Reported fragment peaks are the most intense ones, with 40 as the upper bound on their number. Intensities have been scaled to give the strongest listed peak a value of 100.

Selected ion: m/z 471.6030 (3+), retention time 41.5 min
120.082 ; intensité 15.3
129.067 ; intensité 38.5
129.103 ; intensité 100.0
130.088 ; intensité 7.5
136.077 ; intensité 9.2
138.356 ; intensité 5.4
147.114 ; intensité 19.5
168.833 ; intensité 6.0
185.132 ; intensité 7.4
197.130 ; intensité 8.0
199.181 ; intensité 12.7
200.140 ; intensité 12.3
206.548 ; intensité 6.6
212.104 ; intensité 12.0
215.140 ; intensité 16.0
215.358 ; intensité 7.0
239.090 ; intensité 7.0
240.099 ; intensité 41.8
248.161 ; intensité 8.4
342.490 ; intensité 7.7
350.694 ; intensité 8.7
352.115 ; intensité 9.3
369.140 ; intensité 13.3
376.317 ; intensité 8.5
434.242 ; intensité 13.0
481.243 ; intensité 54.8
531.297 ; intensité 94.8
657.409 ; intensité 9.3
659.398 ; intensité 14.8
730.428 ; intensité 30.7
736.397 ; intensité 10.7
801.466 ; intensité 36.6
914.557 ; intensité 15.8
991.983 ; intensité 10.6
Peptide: QQEILAAKPWTK (0.99)
Modifications: none
Chemical formula: C65H105N17O18
Intensity explained: 70%
From protein: COP9 signalosome complex subunit 5 (COPS5, Q92905)
Observed mass: 1411.787 Da
Peak annotations: 147.114 is y1 | 248.161 is y2 | 434.242 is y3 | 531.297 is y4 | 659.398 is y5 | 730.428 is y6 | 801.466 is y7 | 914.557 is y8 | 129.103 is y1-18 | 130.088 is y1-17 | 240.099 is b2-17 | 369.140 is b3-17 | 481.243 is b4-18 | 736.397 is b7-18 | 200.140 is internal-AK

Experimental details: The sample is from Homo sapiens. Ions fragmented via HCD.